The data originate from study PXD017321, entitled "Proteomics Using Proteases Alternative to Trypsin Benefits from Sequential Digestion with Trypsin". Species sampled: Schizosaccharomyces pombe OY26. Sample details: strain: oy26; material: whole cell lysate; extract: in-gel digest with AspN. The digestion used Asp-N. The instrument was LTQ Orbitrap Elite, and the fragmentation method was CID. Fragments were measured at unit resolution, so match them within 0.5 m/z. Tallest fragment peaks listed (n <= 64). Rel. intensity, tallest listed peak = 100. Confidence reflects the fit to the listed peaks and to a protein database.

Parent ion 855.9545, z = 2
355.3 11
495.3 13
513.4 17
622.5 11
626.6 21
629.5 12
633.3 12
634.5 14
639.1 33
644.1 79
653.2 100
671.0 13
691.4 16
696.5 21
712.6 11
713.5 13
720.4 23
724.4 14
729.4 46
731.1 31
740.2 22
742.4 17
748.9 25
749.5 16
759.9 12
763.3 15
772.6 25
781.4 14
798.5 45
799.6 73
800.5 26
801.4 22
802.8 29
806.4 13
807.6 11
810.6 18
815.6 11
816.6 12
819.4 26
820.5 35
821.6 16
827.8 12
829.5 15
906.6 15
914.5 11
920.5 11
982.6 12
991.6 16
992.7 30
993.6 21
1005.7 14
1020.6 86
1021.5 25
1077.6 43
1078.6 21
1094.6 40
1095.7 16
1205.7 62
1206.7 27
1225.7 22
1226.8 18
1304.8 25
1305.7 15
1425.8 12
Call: DVASLSRAGYGKVSSTL - 0.99
Mods: none; Intensity explained: 40%; Source protein: Aminopeptidase 1 (ape1, Q9USX1); Species: Schizosaccharomyces pombe; Measured neutral mass: 1709.894 Da
Matched peaks:
- 634.5: y6
- 691.4: y7
- 982.6: y10
- 1225.7: y12
- 1425.8: y14
- 713.5: y14++
- 798.5: y16++
- 729.4: b7
- 1020.6: b10
- 1077.6: b11
- 1205.7: b12
- 1304.8: b13
- 653.2: b13++
- 355.3: b4-H2O
- 829.5: a9
- 1021.5: b10 isotope
- 1078.6: b11 isotope
- 1206.7: b12 isotope
- 1226.8: y12 isotope
- 1305.7: b13 isotope